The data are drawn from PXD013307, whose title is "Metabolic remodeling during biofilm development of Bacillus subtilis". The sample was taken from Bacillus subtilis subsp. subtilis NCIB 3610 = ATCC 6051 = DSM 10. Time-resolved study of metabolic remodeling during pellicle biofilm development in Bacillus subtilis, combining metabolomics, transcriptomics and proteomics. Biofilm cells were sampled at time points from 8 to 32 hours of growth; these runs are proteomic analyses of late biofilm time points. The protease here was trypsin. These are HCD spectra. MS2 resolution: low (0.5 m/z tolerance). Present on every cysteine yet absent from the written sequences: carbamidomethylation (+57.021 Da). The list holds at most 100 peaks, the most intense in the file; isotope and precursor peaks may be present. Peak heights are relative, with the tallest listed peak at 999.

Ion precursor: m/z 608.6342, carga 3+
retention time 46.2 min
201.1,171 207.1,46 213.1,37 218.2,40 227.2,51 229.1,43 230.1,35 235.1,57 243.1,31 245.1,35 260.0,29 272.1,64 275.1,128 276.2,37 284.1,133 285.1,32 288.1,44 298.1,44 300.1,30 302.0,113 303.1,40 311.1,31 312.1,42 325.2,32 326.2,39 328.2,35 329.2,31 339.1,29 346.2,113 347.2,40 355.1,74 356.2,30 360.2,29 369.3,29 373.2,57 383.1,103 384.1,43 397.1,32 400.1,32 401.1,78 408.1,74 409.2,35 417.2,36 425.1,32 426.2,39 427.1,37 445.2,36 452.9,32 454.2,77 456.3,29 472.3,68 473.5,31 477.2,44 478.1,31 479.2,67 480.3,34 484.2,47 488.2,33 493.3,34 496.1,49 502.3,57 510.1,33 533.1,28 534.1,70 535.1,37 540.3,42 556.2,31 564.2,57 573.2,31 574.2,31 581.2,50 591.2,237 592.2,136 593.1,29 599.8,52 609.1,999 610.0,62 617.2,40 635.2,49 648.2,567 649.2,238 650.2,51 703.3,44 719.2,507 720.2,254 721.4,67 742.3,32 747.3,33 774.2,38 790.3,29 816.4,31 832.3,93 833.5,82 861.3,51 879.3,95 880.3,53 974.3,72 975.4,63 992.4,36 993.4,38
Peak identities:
| m/z | ion |
|---|---|
| 648.2 | y8 |
| 719.2 | y9 |
| 720.2 | y9 iso1 |
| 649.2 | y8 iso1 |
| 591.2 | y7 |
| 201.1 | b2 or y2-NH3 |
| 275.1 | y3 |
| 302.0 | b3 |
| 346.2 | y4 |
| 383.1 | b4-H2O |
| 879.3 | b8 |
| 832.3 | y10 |
| 401.1 | b4 |
| 454.2 | b5-H2O |
| 974.3 | b9-H2O |
| 534.1 | y6 |
| 472.3 | b5 |
| 880.3 | b8 iso1 |
| 861.3 | b8-H2O |
| 635.2 | b6 |
| 477.2 | y5 |
| 992.4 | b9 |
| 574.2 | y7-NH3 |
| 573.2 | y7-H2O |
| 360.2 | y9^2+ |
Hits:
  AETVAYEDLLAGGGMAGAK (prob. 0.99)
Mods: none
Formula: C78H126N20O28S
Precursor error: +2.0 ppm
Matched intensity: 44%
Bond coverage: 13 of 18
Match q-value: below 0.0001
Source protein: Ribosome-binding ATPase YchF (ychF, P37518)
Observed mass: 1822.881 Da
Residues the ladder does not order: A1-T3, E7-D8, G17-K19